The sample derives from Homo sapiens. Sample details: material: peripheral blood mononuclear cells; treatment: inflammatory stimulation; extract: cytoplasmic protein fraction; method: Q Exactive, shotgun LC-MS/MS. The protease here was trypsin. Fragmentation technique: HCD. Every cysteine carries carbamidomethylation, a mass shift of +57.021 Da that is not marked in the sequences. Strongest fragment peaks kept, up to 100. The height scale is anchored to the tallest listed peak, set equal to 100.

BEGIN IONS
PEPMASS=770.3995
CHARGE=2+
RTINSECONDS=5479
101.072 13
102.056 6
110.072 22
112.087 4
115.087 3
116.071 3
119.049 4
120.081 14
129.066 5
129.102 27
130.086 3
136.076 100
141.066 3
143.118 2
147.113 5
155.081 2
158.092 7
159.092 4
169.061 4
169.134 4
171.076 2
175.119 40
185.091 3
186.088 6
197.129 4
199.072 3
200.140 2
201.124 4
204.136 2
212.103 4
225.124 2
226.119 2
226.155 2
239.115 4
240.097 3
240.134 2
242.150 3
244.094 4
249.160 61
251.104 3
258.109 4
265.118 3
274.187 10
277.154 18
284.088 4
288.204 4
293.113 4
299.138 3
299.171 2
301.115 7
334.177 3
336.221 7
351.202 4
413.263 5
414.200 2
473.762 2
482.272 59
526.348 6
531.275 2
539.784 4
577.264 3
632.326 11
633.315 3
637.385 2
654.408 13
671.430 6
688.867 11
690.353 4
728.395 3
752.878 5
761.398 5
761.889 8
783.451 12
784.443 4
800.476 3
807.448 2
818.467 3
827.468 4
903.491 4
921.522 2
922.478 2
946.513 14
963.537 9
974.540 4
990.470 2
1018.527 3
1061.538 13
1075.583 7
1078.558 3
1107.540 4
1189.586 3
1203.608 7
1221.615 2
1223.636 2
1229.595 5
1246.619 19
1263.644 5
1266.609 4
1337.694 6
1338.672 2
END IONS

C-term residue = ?
It is arginine (R).

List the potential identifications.
YLGQDYEQLRVR
Match confidence: secure, 99%
Other possibilities: none

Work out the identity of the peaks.
Q immonium: 101.072
E immonium: 102.056
R-NH3 immonium: 112.087
Y immonium: 136.076
y1-NH3: 158.092
y1: 175.119
int. GQ: 186.088
int. EQ-H2O: 240.097
int. QL: 242.150
int. QD: 244.094
a2: 249.160
int. EQ: 258.109
int. YE-CO: 265.118
y2: 274.187
b2: 277.154
int. YE: 293.113
int. LGQ: 299.171
int. GQD: 301.115
b3: 334.177
y3-NH3: 413.263
int. LGQD: 414.200
y7-NH3²⁺: 473.762
y7²⁺: 482.272
y4-NH3: 526.348
y8-NH3²⁺: 531.275
y8²⁺: 539.784
b5: 577.264
y10²⁺: 632.326
y5-NH3: 654.408
y5: 671.430
y11²⁺: 688.867
precursor-H2O²⁺: 761.398
precursor-NH3²⁺: 761.889
y6-NH3: 783.451
y6: 800.476
y7-NH3: 946.513
y7: 963.537
y8-NH3: 1061.538
y8: 1078.558
y9-NH3: 1189.586
y10-NH3: 1246.619
y10: 1263.644
b10: 1266.609